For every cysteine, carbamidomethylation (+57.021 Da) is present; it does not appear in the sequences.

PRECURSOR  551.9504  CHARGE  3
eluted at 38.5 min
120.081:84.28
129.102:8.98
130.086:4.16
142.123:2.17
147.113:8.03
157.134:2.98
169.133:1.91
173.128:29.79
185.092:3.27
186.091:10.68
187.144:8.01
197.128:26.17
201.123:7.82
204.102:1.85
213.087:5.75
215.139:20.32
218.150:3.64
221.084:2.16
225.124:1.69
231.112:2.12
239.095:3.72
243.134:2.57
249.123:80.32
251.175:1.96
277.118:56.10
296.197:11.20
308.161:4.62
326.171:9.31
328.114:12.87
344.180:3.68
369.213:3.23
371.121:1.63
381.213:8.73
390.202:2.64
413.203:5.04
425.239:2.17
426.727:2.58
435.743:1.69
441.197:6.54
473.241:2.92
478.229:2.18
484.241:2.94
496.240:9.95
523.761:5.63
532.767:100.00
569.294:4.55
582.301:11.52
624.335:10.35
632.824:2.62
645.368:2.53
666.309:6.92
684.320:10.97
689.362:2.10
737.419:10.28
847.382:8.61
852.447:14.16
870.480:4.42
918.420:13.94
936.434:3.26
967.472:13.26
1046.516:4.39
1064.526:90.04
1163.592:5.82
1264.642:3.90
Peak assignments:
532.767: y(9)^2+
1064.526: y(9)
120.081: imm F
249.123: a(2)
277.118: b(2)
197.128: int(VP)
215.139: int(IT)
852.447: y(7)
967.472: y(8)
328.114: int(PDD)
582.301: y(10)^2+
684.320: int(PDDLKD)
624.335: y(5)
737.419: y(6)
496.240: y(4)
326.171: int(EIT-18)
129.102: y(1)-18
381.213: y(3)
147.113: y(1)
187.144: int(IT-28)
201.123: y(2)-17
441.197: int(PDDL)
1163.592: y(10)
213.087: int(PD)
523.761: y(9)-18^2+
413.203: int(TVPD)
569.294: int(PDDLK)
1046.516: y(9)-18
130.086: y(1)-17
1264.642: y(11)
344.180: int(EIT)
218.150: y(2)
185.092: int(PD-28)
369.213: y(6)^2+
484.241: y(8)^2+
473.241: b(4)-18
390.202: b(3)
632.824: y(11)^2+
426.727: y(7)^2+
243.134: int(EI)
478.229: y(4)-18
689.362: y(12)^2+
169.133: int(VP-28)
225.124: int(EI-18)
Likeliest peptide: FEITVPDDLKDYAK (high)
Molecular formula: C76H116N16O25
Theoretical neutral mass: 1652.8298 Da
Precursor error: -0.2 ppm
Intensity explained: 85%
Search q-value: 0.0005
Neutral mass: 1652.829 Da
Residues the ladder does not order: F1-E2

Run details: Enzyme: trypsin. Spectra were acquired on Orbitrap Fusion.